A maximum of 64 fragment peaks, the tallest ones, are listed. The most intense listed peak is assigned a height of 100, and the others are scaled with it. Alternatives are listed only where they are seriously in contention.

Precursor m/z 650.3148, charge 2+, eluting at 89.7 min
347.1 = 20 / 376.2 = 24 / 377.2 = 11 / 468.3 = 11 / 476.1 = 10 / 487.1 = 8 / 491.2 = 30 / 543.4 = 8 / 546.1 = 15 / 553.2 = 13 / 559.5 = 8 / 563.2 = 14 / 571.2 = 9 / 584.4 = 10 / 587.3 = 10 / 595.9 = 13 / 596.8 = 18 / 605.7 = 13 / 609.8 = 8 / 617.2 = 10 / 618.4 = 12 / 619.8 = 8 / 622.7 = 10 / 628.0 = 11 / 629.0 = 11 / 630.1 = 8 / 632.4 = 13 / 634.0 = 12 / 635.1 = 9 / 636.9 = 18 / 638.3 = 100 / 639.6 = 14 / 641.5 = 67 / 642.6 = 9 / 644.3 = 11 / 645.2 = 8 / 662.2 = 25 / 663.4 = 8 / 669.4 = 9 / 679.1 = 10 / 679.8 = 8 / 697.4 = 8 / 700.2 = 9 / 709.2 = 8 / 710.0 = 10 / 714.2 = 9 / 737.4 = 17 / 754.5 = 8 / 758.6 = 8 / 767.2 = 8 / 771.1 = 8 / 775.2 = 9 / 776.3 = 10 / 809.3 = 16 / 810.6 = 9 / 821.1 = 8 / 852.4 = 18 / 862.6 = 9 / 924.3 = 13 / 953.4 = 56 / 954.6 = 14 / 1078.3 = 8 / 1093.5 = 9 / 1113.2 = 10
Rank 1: WC[+57.0215]TDVFDK[+229.1629] - 0.99
Molecular formula: C56[13C]4H87N12[15N]O17S
Calculated mass: 1298.6168 Da
Cleavages seen: 6 of 7
Protein match: Heat shock 70 kDa protein 12A (HSPA12A, O43301)
Protein positions: 563-570
Organism: Homo sapiens
Neutral mass: 1298.615 Da
Assigned peaks:
376.2,y1
491.2,y2
638.3,y3
737.4,y4
852.4,y5
953.4,y6
347.1,b2
563.2,b4
662.2,b5
809.3,b6
924.3,b7
641.5,p-H2O 2+
663.4,b5 isotope

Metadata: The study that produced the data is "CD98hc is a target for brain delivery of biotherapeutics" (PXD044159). The specimen is from Homo sapiens. Digested with trypsin. Spectra were acquired by CID fragmentation; the instrument was Orbitrap Fusion. Fragments were measured at unit resolution, so match them within 0.5 m/z.